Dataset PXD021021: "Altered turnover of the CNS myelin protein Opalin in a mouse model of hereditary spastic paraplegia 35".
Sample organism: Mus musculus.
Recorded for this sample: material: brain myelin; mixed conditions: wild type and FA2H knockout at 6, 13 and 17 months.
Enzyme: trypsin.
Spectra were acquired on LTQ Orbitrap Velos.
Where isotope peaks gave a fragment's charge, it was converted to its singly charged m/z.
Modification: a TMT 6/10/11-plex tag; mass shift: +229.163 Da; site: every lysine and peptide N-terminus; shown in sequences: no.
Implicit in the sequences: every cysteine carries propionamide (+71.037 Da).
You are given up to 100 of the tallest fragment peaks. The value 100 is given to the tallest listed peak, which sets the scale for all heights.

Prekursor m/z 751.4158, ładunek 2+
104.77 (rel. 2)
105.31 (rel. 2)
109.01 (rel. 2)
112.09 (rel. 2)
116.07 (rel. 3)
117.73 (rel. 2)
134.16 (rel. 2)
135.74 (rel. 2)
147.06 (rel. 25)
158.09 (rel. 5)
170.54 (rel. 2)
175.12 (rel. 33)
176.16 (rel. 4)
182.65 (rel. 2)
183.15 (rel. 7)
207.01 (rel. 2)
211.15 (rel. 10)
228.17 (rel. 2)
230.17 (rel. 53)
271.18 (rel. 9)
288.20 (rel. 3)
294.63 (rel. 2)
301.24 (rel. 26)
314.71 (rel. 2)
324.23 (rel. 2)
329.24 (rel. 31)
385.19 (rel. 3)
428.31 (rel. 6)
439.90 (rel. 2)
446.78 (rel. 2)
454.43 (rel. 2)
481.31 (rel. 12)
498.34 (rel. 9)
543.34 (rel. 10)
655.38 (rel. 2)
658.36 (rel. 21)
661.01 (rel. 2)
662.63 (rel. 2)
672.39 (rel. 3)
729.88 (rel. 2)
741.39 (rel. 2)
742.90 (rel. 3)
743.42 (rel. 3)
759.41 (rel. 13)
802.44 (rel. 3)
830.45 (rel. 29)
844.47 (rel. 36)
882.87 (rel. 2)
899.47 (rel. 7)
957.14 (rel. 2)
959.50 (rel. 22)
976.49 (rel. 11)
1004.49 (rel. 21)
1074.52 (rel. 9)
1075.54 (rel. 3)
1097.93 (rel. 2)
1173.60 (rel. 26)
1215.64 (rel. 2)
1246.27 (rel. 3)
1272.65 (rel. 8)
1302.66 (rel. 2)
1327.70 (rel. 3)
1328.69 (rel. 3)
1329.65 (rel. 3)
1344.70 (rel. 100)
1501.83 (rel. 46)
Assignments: 112.09: imm. R-NH3, 158.09: y1-NH3, 175.12: y1, 183.15: internal PL-CO, 211.15: internal PL, 230.17: cleaved tag, 271.18: y2-NH3, 288.20: y2, 301.24: a1, 324.23: internal PLL, 329.24: b1, 385.19: internal CPL, 428.31: b2, 481.31: y4-NH3, 498.34: y4, 543.34: b3, 658.36: b4, 672.39: y5, 742.90: precursor-NH3++, 743.42: y6, 759.41: b5, 830.45: b6, 844.47: y7, 959.50: y8, 976.49: a7, 1004.49: b7, 1074.52: y9, 1173.60: y10, 1501.83: precursor
Leading candidate: VVDDTACPLLR 99%
Modified residues: only the fixed ones; Calculated monoisotopic mass: 1500.8173 Da; Share of listed intensity explained: 68%; Backbone bonds with an ion: 9 of 10; Protein: Choline transporter-like protein 2 (Slc44a2, Q8BY89); Protein positions: 395-405; Protein's organism: Mus musculus; Measured neutral mass: 1500.817 Da; Residues whose order the peaks leave open: P8-L9